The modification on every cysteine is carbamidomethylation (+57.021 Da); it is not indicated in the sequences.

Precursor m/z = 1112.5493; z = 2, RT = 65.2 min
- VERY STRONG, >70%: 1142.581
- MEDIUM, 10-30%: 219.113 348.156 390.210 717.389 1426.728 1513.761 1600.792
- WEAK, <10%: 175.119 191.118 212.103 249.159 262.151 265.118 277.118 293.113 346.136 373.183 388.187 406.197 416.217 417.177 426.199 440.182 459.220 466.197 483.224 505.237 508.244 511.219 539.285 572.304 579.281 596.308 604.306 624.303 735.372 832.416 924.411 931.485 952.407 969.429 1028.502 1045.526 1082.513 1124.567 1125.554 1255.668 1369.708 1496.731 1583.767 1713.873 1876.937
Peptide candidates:
* AFEYLSSGNIPNVDIVDQSR | high
PTMs: none
Formula: C97H150N26O34
Protein: UV excision repair protein RAD23 (Rad23, A9CBJ4)
Location: 184-203
Order not shown by the fragments: A1-F2
Identified fragments:
175.12 → y1
191.12 → a2
212.10 → int PN
219.11 → b2
262.15 → y2
265.12 → int EY-CO
277.12 → int FE
293.11 → int EY
346.14 → int SSGN
348.16 → b3
373.18 → y3-NH3
388.19 → int EYL-H2O
390.21 → y3
406.20 → int EYL
426.20 → int PNVD
440.18 → int FEY
483.22 → a4
505.24 → y4
511.22 → b4
539.29 → int PNVDI
596.31 → a5
604.31 → y5
624.30 → b5
717.39 → y6
832.42 → y7
931.49 → y8
952.41 → b9-NH3
969.43 → b9
1028.50 → y9-NH3
1045.53 → y9
1082.51 → b10
1124.57 → y10-H2O
1125.55 → y10-NH3
1142.58 → y10
1255.67 → y11
1369.71 → y12
1426.73 → y13
1496.73 → y14-NH3
1513.76 → y14
1583.77 → y15-NH3
1600.79 → y15
1713.87 → y16
1876.94 → y17

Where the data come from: The biological material was derived from Schistosoma mansoni. The sample: material: esophageal fragment; time: adult, 45 days after mouse infection. The protease here was trypsin.